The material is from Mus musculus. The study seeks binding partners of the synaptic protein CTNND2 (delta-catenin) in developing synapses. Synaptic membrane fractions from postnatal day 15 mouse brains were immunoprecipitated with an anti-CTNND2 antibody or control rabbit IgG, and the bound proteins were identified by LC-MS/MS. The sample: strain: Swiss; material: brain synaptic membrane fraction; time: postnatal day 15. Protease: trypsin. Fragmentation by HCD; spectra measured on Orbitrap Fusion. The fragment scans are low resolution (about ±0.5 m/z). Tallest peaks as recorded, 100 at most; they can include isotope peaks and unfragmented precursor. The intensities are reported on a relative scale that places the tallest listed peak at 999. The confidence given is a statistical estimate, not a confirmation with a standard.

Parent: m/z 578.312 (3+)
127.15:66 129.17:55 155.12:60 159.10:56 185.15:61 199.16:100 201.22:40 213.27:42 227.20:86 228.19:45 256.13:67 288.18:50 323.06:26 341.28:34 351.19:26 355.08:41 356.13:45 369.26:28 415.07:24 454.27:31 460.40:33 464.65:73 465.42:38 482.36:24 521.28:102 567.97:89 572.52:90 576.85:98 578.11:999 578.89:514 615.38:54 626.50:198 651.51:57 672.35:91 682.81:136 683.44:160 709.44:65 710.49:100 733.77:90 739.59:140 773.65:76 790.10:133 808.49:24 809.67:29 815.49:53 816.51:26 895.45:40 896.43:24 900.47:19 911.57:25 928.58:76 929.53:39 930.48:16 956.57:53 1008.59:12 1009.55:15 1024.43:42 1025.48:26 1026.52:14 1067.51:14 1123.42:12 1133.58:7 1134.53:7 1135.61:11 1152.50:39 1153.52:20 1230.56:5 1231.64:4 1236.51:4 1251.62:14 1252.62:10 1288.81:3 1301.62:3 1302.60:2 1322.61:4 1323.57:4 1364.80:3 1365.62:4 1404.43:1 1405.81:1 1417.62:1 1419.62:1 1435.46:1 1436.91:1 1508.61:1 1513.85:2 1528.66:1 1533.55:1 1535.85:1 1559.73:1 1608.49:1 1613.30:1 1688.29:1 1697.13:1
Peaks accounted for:
808.49 y(6)
895.45 y(7) +S
1024.43 y(8) +E
1152.50 y(9) +Q
1251.62 y(10) +V
626.50 y(10)^2+
1364.80 y(11) +L
682.81 y(11)^2+
739.59 y(12)^2+ +L
790.10 y(13)^2+ +T
155.12 b(2) +GP
256.13 b(3) +T
369.26 b(4) +L
482.36 b(5) +L
129.17 y(1)-18
1135.61 y(9)-17
351.19 b(4)-18
127.15 a(2)
341.28 a(4)
572.52 parent-18^3+
896.43 y(7) 13C
1025.48 y(8) 13C
1153.52 y(9) 13C
1252.62 y(10) 13C
Peptide call: GPTLLVQESVDYQRK
Estimated probability: 99%
Close rivals: none close
Elemental formula: C76H125N21O25
Monoisotopic mass: 1731.9155 Da
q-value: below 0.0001
From protein: A-kinase anchor protein SPHKAP (Sphkap, Q6NSW3)
Organism: Mus musculus
Order not fixed by the main ion series: G1-P2, V10-K15